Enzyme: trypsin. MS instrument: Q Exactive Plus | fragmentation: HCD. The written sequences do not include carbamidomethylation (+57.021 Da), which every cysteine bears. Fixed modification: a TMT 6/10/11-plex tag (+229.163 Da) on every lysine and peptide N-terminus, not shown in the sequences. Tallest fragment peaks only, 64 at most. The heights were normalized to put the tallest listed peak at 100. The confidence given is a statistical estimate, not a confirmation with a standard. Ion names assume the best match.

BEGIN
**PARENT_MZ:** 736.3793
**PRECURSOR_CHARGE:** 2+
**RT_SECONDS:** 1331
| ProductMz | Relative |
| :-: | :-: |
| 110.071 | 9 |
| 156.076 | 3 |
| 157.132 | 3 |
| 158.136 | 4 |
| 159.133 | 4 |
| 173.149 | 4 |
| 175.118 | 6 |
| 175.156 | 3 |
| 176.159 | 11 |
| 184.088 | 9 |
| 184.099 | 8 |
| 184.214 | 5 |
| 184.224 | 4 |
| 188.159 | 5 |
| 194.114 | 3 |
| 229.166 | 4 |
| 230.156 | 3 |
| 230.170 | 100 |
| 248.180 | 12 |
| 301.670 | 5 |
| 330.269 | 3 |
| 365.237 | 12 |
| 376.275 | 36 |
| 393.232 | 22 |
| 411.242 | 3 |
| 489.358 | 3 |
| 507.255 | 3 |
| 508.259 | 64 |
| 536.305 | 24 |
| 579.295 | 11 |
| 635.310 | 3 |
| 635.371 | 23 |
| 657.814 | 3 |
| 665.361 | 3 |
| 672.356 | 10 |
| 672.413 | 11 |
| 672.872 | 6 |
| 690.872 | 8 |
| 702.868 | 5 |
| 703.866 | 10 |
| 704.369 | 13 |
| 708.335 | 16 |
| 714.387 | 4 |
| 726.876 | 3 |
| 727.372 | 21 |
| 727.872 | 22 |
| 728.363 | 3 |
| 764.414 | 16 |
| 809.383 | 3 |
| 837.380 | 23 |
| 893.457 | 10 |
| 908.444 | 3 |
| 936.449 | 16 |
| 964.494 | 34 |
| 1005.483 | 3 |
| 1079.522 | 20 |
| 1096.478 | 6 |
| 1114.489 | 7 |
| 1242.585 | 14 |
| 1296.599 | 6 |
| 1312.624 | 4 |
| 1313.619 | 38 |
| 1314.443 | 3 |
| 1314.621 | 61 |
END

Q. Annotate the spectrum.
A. 376.275 -> y1+ +K; 536.305 -> y2+ +C; 635.371 -> y3+ +V; 764.414 -> y4+ +E; 893.457 -> y5+ +E; 964.494 -> y6+ +A; 1079.522 -> y7+ +D; 393.232 -> b1+ +Y; 508.259 -> b2+ +D; 579.295 -> b3+ +A; 708.335 -> b4+ +E; 837.380 -> b5+ +E; 936.449 -> b6+ +V; 1096.478 -> b7+ +C; 365.237 -> a1+; 809.383 -> a5+; 727.372 -> prec-H2O++; 230.170 -> whole tag; 727.872 -> prec-H2O++ isotope

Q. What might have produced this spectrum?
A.
1) YDAEEVCK: 99%